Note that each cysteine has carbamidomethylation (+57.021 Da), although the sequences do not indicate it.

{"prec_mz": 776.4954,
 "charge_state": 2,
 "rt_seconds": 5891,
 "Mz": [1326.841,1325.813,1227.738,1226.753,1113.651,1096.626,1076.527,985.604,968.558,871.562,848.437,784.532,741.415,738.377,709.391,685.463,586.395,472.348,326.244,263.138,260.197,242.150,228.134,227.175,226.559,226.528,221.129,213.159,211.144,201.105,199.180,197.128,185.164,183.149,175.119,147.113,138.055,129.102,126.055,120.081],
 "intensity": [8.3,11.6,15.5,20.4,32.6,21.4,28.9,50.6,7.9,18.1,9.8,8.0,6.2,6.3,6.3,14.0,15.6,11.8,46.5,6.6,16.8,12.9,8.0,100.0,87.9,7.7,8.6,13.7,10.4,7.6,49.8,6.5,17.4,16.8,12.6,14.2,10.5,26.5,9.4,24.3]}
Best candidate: LLVLQNSVVNLVLK (prob. 99%)
Monoisotopic mass: 1550.9760 Da; Mass error: +0.2 ppm; Bond coverage: 11 of 13; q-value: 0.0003; Source protein: Endonuclease MutS2 (mutS2, H9UAQ2); Taxon: Fervidobacterium pennivorans; Precursor neutral mass: 1550.976 Da; Order taken from the database: L11-V12
Ion assignments:
129.102	y1-18
147.113	y1
185.164	int. LV-28
199.180	a2
213.159	int. LV
227.175	b2
228.134	int. NL
242.150	int. LQ
260.197	y2
326.244	b3
472.348	y4
586.395	y5
685.463	y6
784.532	y7
871.562	y8
985.604	y9
1096.626	y10-17
1113.651	y10
1226.753	y11
1325.813	y12

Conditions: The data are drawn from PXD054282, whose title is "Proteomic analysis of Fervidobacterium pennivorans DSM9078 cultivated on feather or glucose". The biological material was derived from Fervidobacterium pennivorans DSM 9078. Digest: trypsin. Instrument | Orbitrap Exploris 480.